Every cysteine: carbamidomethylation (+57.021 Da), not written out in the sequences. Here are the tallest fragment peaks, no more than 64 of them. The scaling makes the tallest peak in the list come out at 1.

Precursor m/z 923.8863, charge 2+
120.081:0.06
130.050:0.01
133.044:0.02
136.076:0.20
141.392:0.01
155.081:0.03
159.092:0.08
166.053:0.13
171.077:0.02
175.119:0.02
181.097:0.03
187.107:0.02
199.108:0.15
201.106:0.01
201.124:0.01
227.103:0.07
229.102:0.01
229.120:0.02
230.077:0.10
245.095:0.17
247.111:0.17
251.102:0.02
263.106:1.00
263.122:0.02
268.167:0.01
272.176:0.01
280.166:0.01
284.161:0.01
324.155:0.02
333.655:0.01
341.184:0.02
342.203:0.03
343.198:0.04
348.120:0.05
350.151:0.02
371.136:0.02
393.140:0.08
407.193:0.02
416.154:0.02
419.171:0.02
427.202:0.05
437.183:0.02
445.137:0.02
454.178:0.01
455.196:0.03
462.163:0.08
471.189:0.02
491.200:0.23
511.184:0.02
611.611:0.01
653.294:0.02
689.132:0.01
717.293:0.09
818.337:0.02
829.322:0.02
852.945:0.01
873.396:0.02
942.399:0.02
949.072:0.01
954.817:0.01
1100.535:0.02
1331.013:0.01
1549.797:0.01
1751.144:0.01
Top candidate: NDYSYWLSTPEPMPM[Oxidation] (confidence 45%) / NDYSYWLSTPEPMP[Oxidation]M (confidence 35%) / NDYSYWLSTPEPM[Oxidation]PM (confidence 10%) / NDYSYWLSTPEP[Oxidation]MPM (confidence 5%)
Precursor neutral mass: 1845.758 Da
Annotated peaks (first sequence): y1 +M[Oxidation] 166.053, y2 +P 263.106, y4 +PM 491.200, y6 +PE 717.293, y7 +T 818.337, b2 +ND 230.077, b3 +Y 393.140, b6 +SYW 829.322, b7 +L 942.399, y2-CH4SO 199.108, y2-H2O 245.095, y4-CH4SO 427.202, y6-CH4SO 653.294, b4-H2O 462.163, int(PM-CO) 201.106, int(LS) 201.124, int(PE) 227.103, int(PM) 229.102, int(YS) 251.102, int(PEP) 324.155, int(YW) 350.151, int(SYW-H2O) 419.171, int(SYW) 437.183, int(PEPM) 455.196, imm(Y) 136.076, imm(W) 159.092

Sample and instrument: Organism: Homo sapiens. Recorded for this sample: material: brain microvessels; extract: tryptic peptides (FASP). Protease used: trypsin. Fragment spectra were generated by HCD and measured on Q Exactive HF.